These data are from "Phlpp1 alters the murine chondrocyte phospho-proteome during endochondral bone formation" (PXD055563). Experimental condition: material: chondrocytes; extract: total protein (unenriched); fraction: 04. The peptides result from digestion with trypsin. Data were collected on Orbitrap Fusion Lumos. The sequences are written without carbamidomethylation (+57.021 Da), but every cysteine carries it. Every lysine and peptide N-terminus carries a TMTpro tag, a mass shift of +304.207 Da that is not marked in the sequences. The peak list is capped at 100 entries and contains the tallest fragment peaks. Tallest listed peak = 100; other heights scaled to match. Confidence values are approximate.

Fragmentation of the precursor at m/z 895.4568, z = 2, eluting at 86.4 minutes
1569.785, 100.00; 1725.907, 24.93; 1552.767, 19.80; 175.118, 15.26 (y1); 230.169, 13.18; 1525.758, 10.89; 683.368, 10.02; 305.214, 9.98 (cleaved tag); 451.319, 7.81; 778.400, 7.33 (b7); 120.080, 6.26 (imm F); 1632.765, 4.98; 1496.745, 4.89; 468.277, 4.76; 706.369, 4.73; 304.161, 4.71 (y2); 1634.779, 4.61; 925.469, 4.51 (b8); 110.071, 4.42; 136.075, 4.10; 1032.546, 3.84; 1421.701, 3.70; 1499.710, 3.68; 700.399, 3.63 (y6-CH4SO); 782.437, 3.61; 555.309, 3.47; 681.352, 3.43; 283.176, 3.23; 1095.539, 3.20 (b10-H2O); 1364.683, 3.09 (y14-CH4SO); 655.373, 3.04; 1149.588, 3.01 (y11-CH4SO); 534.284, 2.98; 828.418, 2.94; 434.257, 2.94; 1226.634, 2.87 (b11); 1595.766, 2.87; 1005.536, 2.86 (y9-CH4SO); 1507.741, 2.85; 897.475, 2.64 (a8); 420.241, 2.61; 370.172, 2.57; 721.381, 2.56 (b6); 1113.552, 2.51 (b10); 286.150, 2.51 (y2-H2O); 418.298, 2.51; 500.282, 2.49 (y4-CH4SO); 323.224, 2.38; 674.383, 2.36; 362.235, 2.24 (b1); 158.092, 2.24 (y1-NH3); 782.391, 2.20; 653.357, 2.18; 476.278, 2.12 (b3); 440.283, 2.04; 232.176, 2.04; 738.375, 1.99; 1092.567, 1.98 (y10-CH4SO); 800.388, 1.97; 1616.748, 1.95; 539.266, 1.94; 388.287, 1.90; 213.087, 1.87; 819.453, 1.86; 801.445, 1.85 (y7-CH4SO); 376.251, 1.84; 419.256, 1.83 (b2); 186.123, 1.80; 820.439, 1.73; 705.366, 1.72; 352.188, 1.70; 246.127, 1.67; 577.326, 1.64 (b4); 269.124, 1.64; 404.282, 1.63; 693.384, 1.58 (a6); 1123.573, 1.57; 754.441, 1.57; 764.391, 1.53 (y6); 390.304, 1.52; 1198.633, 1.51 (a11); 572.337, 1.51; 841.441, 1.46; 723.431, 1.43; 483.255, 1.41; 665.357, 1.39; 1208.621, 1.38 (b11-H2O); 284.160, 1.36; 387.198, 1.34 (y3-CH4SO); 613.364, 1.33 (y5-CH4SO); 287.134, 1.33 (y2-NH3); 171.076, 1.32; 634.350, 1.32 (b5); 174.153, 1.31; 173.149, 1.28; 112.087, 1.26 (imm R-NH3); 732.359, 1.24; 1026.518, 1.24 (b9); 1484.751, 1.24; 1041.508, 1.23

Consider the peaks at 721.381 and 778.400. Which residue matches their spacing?
Peak-to-peak difference 57.019; matches glycine (G), residue mass 57.021.

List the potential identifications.
GGGTGSGFTSLLM(ox)ER
How sure: very high
Could also be: none close

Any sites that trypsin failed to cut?
Count: 0.

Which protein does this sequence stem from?
Tubulin alpha chain-like 3 (Tubal3, Q3UX10), residues 149 to 163; the same sequence is also encoded elsewhere (other genes: 6).